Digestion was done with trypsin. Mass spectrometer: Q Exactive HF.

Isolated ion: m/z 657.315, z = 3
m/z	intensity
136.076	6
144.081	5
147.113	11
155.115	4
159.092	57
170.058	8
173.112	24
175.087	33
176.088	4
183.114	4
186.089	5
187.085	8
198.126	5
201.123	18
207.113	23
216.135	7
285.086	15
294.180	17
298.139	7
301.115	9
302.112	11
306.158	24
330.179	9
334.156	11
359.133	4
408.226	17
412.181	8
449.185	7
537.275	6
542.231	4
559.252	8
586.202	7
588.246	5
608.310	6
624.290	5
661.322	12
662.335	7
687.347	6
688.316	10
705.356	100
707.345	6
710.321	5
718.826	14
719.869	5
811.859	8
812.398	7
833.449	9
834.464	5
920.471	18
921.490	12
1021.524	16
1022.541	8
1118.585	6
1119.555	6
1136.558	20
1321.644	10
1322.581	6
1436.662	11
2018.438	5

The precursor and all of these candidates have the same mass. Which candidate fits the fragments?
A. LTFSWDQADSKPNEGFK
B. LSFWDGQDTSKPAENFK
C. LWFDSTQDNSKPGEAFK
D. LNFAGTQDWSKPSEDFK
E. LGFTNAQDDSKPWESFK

Candidate B. Ion types: b and y; matched: 2 for A, 15 for B, 7 for C, 2 for D and 3 for E.

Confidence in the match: 0.99
Peaks accounted for: 147.113 [y1]; 159.092 [Imm-W]; 183.114 [b2-H2O]; 201.123 [b2]; 216.135 [int. SK]; 294.180 [y2]; 298.139 [int. PAE]; 301.115 [int. DGQ]; 302.112 [int. WD]; 306.158 [int. FW-CO]; 330.179 [b3-H2O]; 334.156 [int. FW]; 359.133 [int. WDG]; 408.226 [y3]; 412.181 [int. PAEN]; 449.185 [int. FWD]; 537.275 [y4]; 559.252 [int. PAENF]; 608.310 [y5]; 624.290 [b11-H2O++]; 661.322 [y12++]; 687.347 [y6-H2O]; 688.316 [b6-H2O]; 705.356 [y6]; 710.321 [y13-NH3++]; 718.826 [y13++]; 833.449 [y7]; 920.471 [y8]; 1021.524 [y9]; 1136.558 [y10]; 1321.644 [y12]; 1436.662 [y13]